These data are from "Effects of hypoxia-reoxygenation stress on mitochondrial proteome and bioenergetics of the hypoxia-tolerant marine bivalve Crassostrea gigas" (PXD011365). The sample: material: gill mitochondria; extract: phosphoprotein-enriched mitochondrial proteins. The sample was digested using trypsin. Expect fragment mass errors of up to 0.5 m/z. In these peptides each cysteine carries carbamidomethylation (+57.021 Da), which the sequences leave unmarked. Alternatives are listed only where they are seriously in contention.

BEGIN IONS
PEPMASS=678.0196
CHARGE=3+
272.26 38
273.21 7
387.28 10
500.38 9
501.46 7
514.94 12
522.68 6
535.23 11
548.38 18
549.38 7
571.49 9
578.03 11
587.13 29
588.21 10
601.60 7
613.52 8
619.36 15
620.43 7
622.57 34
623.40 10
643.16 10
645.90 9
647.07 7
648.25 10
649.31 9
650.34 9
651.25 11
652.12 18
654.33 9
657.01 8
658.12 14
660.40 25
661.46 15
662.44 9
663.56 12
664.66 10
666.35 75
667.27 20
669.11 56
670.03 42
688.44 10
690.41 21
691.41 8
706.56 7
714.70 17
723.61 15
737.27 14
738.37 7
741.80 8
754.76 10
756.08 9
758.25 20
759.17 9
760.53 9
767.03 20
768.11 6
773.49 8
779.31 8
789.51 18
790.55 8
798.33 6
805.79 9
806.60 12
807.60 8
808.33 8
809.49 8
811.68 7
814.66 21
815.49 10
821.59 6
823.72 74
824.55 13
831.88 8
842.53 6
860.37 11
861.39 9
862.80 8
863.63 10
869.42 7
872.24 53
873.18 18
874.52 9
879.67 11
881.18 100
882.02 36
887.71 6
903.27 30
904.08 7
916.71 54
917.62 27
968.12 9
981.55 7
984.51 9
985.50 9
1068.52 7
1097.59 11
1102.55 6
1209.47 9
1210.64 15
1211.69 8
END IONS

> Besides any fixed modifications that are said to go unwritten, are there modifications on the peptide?
No, none to report.

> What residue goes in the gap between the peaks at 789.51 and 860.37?
The interval measures 70.86 and matches alanine (A), residue mass 71.04.

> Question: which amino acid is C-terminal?
Arginine, written R.

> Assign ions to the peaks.
881.18	b(16)²⁺
823.72	b(15)²⁺
872.24	b(16)-H2O²⁺
272.26	y(2)
622.57	b(11)²⁺
767.03	b(14)²⁺
789.51	y(7)
723.61	b(13)²⁺
860.37	y(8)
688.44	y(6)
387.28	y(3)
500.38	y(4)
613.52	b(11)-H2O²⁺
790.55	y(7) 13C
842.53	y(8)-H2O

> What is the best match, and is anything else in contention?
NTRPLYLDAQATTSLDPR
Reliability: 0.99